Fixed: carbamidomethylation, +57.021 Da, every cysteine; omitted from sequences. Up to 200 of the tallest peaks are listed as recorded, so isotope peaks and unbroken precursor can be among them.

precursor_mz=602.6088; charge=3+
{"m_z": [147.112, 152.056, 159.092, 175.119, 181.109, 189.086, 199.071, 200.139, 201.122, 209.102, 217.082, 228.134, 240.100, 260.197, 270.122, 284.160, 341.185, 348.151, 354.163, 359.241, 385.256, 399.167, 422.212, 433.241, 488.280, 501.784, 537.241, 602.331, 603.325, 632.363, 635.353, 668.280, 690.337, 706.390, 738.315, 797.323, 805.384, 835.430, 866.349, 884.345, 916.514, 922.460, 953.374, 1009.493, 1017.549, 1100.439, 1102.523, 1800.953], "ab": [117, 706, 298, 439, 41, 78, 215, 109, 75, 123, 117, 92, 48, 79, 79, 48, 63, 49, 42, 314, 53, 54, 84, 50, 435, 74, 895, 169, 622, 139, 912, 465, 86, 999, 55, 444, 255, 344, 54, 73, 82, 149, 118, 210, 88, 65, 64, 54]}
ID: HANVDMESSEAFELAR - 0.99
PTMs: none | Error: -0.2 ppm | Intensity explained: 65% | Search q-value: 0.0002 | From protein: TruB_N domain-containing protein (CELE_Y43B11AR.3, Q9N3X3) | Taxon: Caenorhabditis elegans | Precursor neutral mass: 1804.805 Da | Residues whose order the peaks leave open: H1-A2, N3-V4, L14-A15
Interpreted peaks:
175.119: y1
359.241: y3
488.280: y4
635.353: y5
706.390: y6
835.430: y7
922.460: y8
1009.493: y9
209.102: b2
422.212: b4
537.241: b5
668.280: b6
797.323: b7
399.167: b7++
884.345: b8
1100.439: b10
866.349: b8-H2O
953.374: b9-H2O
181.109: a2
189.086: internal ES-CO
199.071: internal ES-H2O
217.082: internal ES

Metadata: The material is from Caenorhabditis elegans. Sample details: material: whole worm lysate, RNA bait pulldown; time: gravid adult; medium: NGM plates with E. coli HB101. Cleaved with trypsin. Mass spectrometer: Q Exactive. Processing: isotope clusters collapsed and converted to charge 1; other peaks left as measured.